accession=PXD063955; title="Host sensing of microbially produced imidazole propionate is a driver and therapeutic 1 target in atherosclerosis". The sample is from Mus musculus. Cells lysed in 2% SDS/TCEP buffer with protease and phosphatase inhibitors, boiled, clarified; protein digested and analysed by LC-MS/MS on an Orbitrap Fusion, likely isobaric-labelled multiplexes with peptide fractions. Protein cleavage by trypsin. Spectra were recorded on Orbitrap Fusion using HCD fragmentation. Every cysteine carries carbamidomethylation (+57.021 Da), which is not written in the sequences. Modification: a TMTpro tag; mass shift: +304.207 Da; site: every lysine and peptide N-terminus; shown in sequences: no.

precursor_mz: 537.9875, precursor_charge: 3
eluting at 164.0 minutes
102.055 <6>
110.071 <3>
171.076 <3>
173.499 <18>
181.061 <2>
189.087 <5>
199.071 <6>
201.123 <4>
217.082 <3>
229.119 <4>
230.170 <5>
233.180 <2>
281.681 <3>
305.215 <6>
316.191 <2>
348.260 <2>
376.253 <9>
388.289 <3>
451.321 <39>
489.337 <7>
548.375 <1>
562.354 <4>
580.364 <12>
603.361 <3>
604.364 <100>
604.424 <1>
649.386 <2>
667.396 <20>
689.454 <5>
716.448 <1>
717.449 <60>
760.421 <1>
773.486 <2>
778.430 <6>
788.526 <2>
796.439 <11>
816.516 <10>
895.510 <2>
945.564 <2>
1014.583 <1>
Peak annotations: 604.364 b_3; 717.449 b_4; 451.321 y_1; 667.396 y_3; 580.364 y_2; 796.439 y_4; 816.516 b_5; 376.253 b_1; 489.337 b_2; 102.055 immonium E; 778.430 y_4-H2O; 305.215 whole tag; 199.071 int(ES-H2O); 689.454 a_4; 189.087 int(ES-CO); 229.119 int(LD); 201.123 int(LD-CO); 562.354 y_2-H2O; 281.681 y_2-H2O++; 217.082 int(ES); 945.564 b_6; 348.260 a_1; 895.510 y_5; 649.386 y_3-H2O; 788.526 a_5; 1014.583 b_7-H2O
Leading candidate: ALDIVESEK (almost certain, 99%)
Modified residues: only the fixed ones
Precursor mass error: +1.9 ppm
Backbone bonds with an ion: 8 of 8
Protein: Exportin-5 (Xpo5, Q924C1)
Protein positions: 802-810
Neutral mass: 1610.941 Da